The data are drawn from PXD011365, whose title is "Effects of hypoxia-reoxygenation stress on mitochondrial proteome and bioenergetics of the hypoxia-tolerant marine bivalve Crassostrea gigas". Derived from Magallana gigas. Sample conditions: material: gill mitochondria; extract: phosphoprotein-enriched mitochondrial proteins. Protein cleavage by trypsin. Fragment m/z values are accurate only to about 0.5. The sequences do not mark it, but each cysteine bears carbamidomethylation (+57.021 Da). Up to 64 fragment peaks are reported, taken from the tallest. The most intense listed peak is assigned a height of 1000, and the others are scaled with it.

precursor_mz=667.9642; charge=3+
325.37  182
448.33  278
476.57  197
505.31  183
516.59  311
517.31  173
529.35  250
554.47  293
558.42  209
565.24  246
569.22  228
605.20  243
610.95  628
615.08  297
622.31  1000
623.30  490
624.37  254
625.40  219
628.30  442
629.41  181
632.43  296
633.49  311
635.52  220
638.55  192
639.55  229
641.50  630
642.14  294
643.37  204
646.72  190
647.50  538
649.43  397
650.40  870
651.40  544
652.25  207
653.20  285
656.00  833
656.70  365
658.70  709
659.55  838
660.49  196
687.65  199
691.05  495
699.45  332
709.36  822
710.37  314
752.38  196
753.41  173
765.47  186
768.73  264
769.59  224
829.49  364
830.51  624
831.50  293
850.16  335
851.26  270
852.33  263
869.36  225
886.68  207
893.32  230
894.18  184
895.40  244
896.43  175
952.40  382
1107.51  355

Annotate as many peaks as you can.
565.24,y4+
622.31,y5+ +G
709.36,y6+ +S
895.40,y7+ +W
448.33,y7++
952.40,y8+ +G
558.42,y9++ +Y
829.49,y15++
529.35,b5+
628.30,b6+ +V
699.45,b7+ +A
1107.51,b11+
554.47,b11++
647.50,b12++ +W
691.05,b13++ +S
850.16,b16++ +GNM[Oxidation]
638.55,b12-H2O++
623.30,y5+ 13C
629.41,b6+ 13C
710.37,y6+ 13C
896.43,y7+ 13C

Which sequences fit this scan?
SPCALVASTYGWSGNM[Oxidation]ER (0.99)

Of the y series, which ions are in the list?
y4, y5, y6, y7, y8, y9 and y15.

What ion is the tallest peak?
At m/z 622.31: y5+, corresponding to the last 5 residues (GNMER), charge 1+.

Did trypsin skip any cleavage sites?
Missed sites: 0.